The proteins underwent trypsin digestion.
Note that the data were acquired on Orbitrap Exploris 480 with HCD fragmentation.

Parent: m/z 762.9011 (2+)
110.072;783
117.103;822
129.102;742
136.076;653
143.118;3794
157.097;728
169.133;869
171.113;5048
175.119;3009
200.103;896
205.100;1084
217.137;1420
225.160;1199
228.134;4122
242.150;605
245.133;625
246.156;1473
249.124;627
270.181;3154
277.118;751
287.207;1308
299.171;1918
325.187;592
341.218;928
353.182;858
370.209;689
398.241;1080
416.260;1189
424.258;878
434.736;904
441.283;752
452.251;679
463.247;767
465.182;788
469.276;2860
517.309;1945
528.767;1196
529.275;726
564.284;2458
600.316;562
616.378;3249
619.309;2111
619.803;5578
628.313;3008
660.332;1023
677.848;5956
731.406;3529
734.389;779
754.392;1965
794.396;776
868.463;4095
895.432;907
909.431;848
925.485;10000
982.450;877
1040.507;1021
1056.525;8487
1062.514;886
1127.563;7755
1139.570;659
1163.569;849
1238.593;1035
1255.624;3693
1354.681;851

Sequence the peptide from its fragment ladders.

For the precursor at m/z 762.9011 in charge state 2+, the neutral mass is 1523.788 Da.

Take water plus a proton (19.018) as the start and read the y series from the C-terminus:
y1 175.119: +156.101 = R
y2 246.156: +71.037 = A
y4 416.260: +170.104 = a gap that fits A + V, or G + L/I (order open)
y5 517.309: +101.049 = T
y6 616.378: +99.069 = V
y7 731.406: +115.028 = D
y8 868.463: +137.057 = H
y9 925.485: +57.022 = G
y10 1056.525: +131.040 = M
y11 1127.563: +71.038 = A
y12 1255.624: +128.061 = Q
y13 1354.681: +99.057 = V
How far from the last y ion to MH+? 170.11 = a gap that fits A + V, or G + L/I (order open)

Start at 1.007 (a proton) and follow the b series from the N-terminus:
b2 171.113: +170.106 = a gap that fits A + V, or G + L/I (order open)
b3 270.181: +99.068 = V
b4 398.241: +128.060 = Q
b5 469.276: +71.035 = A
b6 600.316: +131.040 = M
b8 794.396: +194.080 = a gap that fits G + H (order open)
b9 909.431: +115.035 = D

Putting the steps together: [170.106 Da]VQAMGHDVT[170.104 Da]AR. This is not a full sequence.

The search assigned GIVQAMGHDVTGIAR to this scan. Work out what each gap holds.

- GI: calculated 170.106, observed 170.106
- GI: calculated 170.106, observed 170.104
Whole peptide: calculated 1523.788 Da, measured 1523.788.

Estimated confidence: 0.99
What each peak is: 110.07 is imm(H), 143.12 is a2, 171.11 is b2, 175.12 is y1, 200.10 is QA internal, 228.13 is VQ internal, 242.15 is GIA internal, 246.16 is y2, 270.18 is b3, 299.17 is VQA internal, 341.22 is IVQ internal, 398.24 is b4, 416.26 is y4, 434.74 is y8^2, 441.28 is a5, 452.25 is b5-17, 463.25 is y9^2, 469.28 is b5, 517.31 is y5, 528.77 is y10^2, 564.28 is y11^2, 600.32 is b6, 616.38 is y6, 619.31 is y12-18^2, 619.80 is y12-17^2, 628.31 is y12^2, 677.85 is y13^2, 731.41 is y7, 734.39 is y14^2, 754.39 is p-17^2, 794.40 is b8, 868.46 is y8, 909.43 is b9, 925.49 is y9, 1056.53 is y10, 1127.56 is y11, 1238.59 is y12-17, 1255.62 is y12, 1354.68 is y13